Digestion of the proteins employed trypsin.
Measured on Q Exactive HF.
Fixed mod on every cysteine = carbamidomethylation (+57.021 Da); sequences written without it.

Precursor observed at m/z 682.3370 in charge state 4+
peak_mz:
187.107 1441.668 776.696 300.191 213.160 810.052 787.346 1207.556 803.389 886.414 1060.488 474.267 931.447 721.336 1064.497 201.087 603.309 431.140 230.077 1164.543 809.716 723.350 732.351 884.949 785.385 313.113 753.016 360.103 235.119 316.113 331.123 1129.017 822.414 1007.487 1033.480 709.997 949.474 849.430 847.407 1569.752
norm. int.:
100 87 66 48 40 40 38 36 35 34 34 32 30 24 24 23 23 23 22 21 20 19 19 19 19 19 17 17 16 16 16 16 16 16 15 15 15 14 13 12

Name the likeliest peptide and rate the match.
1. SVLVAEDDEAKKPHFEQAEEGLER	almost certain

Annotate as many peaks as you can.
ion	m/z
b2	187.11
y12	1441.67
y20+++	776.70
b3	300.19
int. VL	213.16
y21+++ M+1	810.05
y10	1207.56
y7	803.39
y9	1060.49
y4	474.27
y8	931.45
y12++	721.34
y18++	1064.50
int. AE	201.09
y5	603.31
int. AEDD	431.14
y20++	1164.54
y21+++	809.72
y6	732.35
y15++	884.95
y13++	785.39
y19+++	753.02
int. EDD	360.10
int. PH	235.12
int. AED	316.11
y19++	1129.02
y18+++	710.00
y16++	949.47
y14++	849.43
y22+++	847.41
y13	1569.75